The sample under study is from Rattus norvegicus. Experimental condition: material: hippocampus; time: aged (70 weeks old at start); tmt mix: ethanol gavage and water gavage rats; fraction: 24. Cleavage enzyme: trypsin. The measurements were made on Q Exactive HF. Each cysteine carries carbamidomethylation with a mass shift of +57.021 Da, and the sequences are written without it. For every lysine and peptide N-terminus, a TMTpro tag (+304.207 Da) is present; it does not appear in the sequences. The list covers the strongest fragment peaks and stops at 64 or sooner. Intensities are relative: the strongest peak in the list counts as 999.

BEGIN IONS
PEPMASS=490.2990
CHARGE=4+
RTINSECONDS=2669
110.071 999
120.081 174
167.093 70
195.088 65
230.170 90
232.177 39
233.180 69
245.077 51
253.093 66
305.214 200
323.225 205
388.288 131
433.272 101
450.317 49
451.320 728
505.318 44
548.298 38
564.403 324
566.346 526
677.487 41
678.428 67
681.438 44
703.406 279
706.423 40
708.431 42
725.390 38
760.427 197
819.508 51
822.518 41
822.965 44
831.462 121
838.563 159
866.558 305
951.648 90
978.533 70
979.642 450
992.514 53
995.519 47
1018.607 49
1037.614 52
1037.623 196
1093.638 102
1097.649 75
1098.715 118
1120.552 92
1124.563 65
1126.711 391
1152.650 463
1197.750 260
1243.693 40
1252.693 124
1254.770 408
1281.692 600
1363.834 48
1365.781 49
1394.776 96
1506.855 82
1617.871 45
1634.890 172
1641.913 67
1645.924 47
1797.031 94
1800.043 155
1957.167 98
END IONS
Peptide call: QDGKDEIIK
How sure: 99%
Modified residues: only the fixed ones | Molecular formula: C68[13C]21H151N15[15N]6O26 | Share of listed intensity explained: 28% | Protein match: Cytoplasmic FMR1-interacting protein (Cyfip2, A0A0G2JT63) | Protein positions: 1213-1221 | Protein's organism: Rattus norvegicus | Precursor neutral mass: 1957.167 Da | Order not fixed by the main ion series: G3-K4
Ion assignments:
m/z 451.32: y1
m/z 1281.69: b6
m/z 1152.65: b5
m/z 564.40: y2
m/z 305.21: cleaved tag
m/z 1037.62: b4
m/z 433.27: b1
m/z 1394.78: b7
m/z 677.49: y3
m/z 548.30: b2